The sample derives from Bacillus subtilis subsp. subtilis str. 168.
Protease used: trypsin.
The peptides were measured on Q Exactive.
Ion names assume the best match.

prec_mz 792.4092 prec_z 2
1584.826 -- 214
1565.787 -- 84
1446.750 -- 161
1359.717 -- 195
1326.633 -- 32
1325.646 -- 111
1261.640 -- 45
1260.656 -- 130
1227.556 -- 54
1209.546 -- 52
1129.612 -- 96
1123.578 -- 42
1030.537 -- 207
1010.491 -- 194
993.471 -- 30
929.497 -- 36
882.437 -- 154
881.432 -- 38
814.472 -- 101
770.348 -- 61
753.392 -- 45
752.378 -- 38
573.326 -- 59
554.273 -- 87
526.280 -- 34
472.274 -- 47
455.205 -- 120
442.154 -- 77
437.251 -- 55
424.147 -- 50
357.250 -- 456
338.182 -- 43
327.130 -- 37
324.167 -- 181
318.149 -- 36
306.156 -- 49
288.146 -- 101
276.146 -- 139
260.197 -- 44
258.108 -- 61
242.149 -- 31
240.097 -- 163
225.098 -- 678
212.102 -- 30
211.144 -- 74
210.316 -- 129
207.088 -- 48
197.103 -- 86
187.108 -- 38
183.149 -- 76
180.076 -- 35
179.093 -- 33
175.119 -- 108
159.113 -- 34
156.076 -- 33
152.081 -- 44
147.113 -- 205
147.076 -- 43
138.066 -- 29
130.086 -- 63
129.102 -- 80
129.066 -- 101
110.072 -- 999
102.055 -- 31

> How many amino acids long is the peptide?
Residue count: 14.

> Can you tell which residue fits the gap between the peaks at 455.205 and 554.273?
Observed difference: 99.068. Matching residue: valine (V). Residue mass: 99.068.

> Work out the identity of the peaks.
y1 +K	147.113
y2 +L	260.197
y3 +P	357.250
y4 +D	472.274
y5 +T	573.326
y7 +LQ	814.472
y8 +D	929.497
y9 +T	1030.537
y10 +V	1129.612
y11 +M	1260.656
y12 +V	1359.717
y13 +S	1446.750
b2 +HS	225.098
b3 +V	324.167
b4 +M	455.205
b5 +V	554.273
b7 +TD	770.348
b11	1227.556
y1-H2O	129.102
y1-NH3	130.086
b2-H2O	207.088
b3-H2O	306.156
b9-H2O	993.471
b11-H2O	1209.546
a2	197.103
a5	526.280
internal SV-CO	159.113
internal PL-CO	183.149
internal SV	187.108
internal PL	211.144
internal LQ	242.149
internal SVM	318.149
imm H	110.072

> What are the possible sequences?
HSVMVTDLQTDPLK - 0.99

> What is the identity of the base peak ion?
At m/z 110.072: imm H, corresponding to the immonium ion of histidine.

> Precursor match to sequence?
Taking 792.4085 as the calculated m/z, the error equals +0.9 ppm.